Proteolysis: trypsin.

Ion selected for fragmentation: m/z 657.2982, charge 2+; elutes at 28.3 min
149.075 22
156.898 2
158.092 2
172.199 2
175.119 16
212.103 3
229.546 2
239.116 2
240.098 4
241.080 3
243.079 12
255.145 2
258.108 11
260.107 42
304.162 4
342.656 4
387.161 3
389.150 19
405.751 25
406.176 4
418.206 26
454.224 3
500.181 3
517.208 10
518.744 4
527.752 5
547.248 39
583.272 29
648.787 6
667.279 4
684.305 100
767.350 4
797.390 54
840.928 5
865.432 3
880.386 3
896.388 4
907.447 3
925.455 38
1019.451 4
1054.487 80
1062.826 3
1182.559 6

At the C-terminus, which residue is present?
R, that is, arginine.

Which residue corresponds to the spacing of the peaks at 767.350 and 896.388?
The gap amounts to 129.038; the matching residue is glutamate (E) at residue mass 129.043.

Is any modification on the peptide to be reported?
The answer is no.

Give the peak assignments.
y1-NH3 158.09
y1 175.12
int. QE-H2O 240.10
b2-NH3 243.08
int. QE 258.11
b2 260.11
y2 304.16
y5²⁺ 342.66
b3 389.15
y3 418.21
y7-H2O²⁺ 454.22
b4-NH3 500.18
b4 517.21
y8-H2O²⁺ 518.74
y8²⁺ 527.75
y4 547.25
y9-NH3²⁺ 583.27
p-NH3²⁺ 648.79
y5-NH3 667.28
y5 684.31
b6 767.35
y6 797.39
b7 896.39
y7-H2O 907.45
y7 925.46
y8 1054.49
y9 1182.56

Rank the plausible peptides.
- MQEQLHENER (firm, 99%)

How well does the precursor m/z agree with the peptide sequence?
Theory gives m/z 657.2988; the error is then -0.9 ppm.

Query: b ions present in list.
b2, b3, b4, b6 and b7.